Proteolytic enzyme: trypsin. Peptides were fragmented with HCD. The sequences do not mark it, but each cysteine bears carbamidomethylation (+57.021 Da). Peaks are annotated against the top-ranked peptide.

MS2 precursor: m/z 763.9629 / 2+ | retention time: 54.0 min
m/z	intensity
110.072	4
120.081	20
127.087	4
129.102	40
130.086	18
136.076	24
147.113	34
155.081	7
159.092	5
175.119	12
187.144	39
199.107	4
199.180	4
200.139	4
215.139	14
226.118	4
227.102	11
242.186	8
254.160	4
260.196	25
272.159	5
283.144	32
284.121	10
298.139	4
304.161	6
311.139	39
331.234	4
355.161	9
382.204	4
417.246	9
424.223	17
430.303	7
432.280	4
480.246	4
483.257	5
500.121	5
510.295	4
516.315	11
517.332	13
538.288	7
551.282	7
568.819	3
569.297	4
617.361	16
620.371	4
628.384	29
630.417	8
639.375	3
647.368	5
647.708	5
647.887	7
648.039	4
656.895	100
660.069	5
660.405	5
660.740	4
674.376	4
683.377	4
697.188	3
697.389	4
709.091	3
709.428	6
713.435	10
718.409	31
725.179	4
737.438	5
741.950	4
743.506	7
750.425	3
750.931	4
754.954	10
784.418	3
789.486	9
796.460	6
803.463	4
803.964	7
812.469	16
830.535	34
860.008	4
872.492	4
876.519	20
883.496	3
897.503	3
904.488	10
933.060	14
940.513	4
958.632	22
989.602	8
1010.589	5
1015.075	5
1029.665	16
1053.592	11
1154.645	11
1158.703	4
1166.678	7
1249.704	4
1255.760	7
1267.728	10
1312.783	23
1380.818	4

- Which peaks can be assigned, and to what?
  147.113 = y1 +K, 260.196 = y2 +L, 430.303 = y4 +GL, 517.332 = y5 +S, 630.417 = y6 +L, 743.506 = y7 +L, 830.535 = y8 +S, 958.632 = y9 +K, 1029.665 = y10 +A, 1158.703 = y11 +E, 1255.760 = y12 +P, 628.384 = y12^2+, 1312.783 = y13 +G, 656.895 = y13^2+, 713.435 = y14^2+ +L, 215.139 = b2 +TL, 272.159 = b3 +G, 569.297 = b6 +PEA, 697.389 = b7 +K, 784.418 = b8 +S, 897.503 = b9 +L, 1010.589 = b10 +L, 1154.645 = b12 +SG, 1267.728 = b13 +L, 1380.818 = b14 +L, 129.102 = y1-H2O, 130.086 = y1-NH3, 242.186 = y2-H2O, 647.887 = y13-H2O^2+, 480.246 = b5-H2O, 551.282 = b6-H2O, 568.819 = b12-H2O^2+, 1249.704 = b13-H2O, 187.144 = a2, 754.954 = parent-H2O^2+, 127.087 = GP-CO internal, 155.081 = GP internal, 199.107 = PE-CO internal, 200.139 = AK internal, 227.102 = PE internal, 284.121 = GPE internal, 298.139 = PEA internal, 355.161 = GPEA internal

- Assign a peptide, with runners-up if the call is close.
  - TLGPEAKSLLSGLLK: near certain